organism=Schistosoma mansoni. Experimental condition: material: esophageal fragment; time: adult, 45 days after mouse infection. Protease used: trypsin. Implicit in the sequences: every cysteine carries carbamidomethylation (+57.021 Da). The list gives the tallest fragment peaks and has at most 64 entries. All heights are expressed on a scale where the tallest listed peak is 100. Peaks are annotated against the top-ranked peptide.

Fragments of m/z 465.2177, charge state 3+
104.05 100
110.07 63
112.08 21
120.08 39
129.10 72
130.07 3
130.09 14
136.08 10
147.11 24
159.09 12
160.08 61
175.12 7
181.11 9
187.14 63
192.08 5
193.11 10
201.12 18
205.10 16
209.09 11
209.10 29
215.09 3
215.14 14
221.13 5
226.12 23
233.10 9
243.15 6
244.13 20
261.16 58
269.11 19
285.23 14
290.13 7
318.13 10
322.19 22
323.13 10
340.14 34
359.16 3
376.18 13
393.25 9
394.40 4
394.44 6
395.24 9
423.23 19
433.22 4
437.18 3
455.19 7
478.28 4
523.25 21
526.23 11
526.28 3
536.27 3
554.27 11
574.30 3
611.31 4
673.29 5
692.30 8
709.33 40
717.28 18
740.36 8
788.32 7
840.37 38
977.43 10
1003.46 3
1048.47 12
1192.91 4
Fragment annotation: [(104.05, "immonium M"), (110.07, "immonium H"), (120.08, "immonium F"), (129.10, "y1-H2O"), (130.09, "y1-NH3"), (147.11, "y1"), (159.09, "immonium W"), (181.11, "internal AH-CO"), (187.14, "internal TI-CO"), (205.10, "a2"), (209.10, "internal AH"), (215.09, "b2-H2O"), (215.14, "internal TI"), (233.10, "b2"), (243.15, "y2-H2O"), (244.13, "y2-NH3"), (261.16, "y2"), (269.11, "internal HM"), (290.13, "internal MW-CO"), (318.13, "internal MW"), (322.19, "internal IAH"), (340.14, "internal AHM"), (359.16, "y3-NH3"), (376.18, "y3"), (423.23, "internal TIAH"), (455.19, "internal HMW"), (523.25, "y4"), (526.23, "internal AHMW"), (526.28, "a5"), (536.27, "b5-H2O"), (554.27, "b5"), (692.30, "y5-NH3"), (709.33, "y5"), (840.37, "y6"), (977.43, "y7"), (1048.47, "y8")]
Best candidate: MTIAHMWFDNK [secure, 99%]
Bonds covered: 9 of 10
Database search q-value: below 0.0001
Order not shown by the fragments: M1-T2